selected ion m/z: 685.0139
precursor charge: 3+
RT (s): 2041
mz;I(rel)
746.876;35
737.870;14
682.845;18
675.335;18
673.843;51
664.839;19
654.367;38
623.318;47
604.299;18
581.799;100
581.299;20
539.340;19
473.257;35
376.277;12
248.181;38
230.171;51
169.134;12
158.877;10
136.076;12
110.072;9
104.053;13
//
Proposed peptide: [TMT6plex]-QDMAPPGGYGPVDYK[TMT6plex]
P(correct): 90%
Mass error: -9.4 ppm | Share of listed intensity explained: 37% | Bond coverage: 6 of 14 | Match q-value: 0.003 | Protein match: NADH dehydrogenase [ubiquinone] 1 alpha subcomplex subunit 13 (ndufa13, Q6PC49) | Protein positions: 8-22 | Neutral mass: 2052.020 Da | Stretches of unproven order: Q1-D2, P5-V12
Ion assignments:
376.28,y1
539.34,y2
654.37,y3
473.26,b2
604.30,b3
675.34,b4
104.05,imm M
136.08,imm Y
230.17,intact tag

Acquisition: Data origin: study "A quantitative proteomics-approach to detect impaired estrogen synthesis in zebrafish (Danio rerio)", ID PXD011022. Sample source (organism): Danio rerio. The sample: material: liver; time: 21 days exposure. Enzyme used for proteolysis: trypsin. Tandem mass spectra were obtained on Q Exactive.